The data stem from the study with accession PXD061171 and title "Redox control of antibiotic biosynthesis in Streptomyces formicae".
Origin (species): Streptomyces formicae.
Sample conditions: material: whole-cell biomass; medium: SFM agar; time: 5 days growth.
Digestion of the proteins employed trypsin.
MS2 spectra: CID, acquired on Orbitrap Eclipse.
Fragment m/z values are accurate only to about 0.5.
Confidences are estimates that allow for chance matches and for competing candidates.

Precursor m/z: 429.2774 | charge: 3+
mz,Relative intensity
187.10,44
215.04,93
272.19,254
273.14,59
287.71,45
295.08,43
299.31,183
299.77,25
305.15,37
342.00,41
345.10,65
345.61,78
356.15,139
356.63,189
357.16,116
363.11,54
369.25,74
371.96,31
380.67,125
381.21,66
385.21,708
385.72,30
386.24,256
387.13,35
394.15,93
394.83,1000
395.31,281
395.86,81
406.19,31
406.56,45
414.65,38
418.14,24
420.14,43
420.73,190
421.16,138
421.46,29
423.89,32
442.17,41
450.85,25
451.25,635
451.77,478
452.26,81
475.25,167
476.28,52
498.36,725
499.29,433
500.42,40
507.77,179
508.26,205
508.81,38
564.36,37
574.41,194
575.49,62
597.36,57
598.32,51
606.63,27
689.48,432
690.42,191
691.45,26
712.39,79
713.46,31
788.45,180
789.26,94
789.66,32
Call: [TMTpro]-GLVDVLIPR
Reliability: 99%
PTMs: a TMTpro tag on the N-terminus | Molecular formula: C53[13C]7H105N13[15N]2O15 | Theoretical neutral mass: 1284.8090 Da | Cleavages seen: 6 of 8 | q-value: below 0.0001 | Protein match: Gamma-glutamyl phosphate reductase (proA, A0A291Q8B3)
Identified fragments:
ion	m/z
y2	272.19
y5²⁺	299.31
y6²⁺	356.63
y3	385.21
b5²⁺	394.83
b6²⁺	451.25
b2	475.25
b2 M+1	476.28
y4	498.36
b7²⁺	508.26
b3	574.41
b3 M+1	575.49
y5	597.36
b4	689.48
b4 M+1	690.42
y6	712.39
y6 M+1	713.46
b5	788.45
b5 M+1	789.26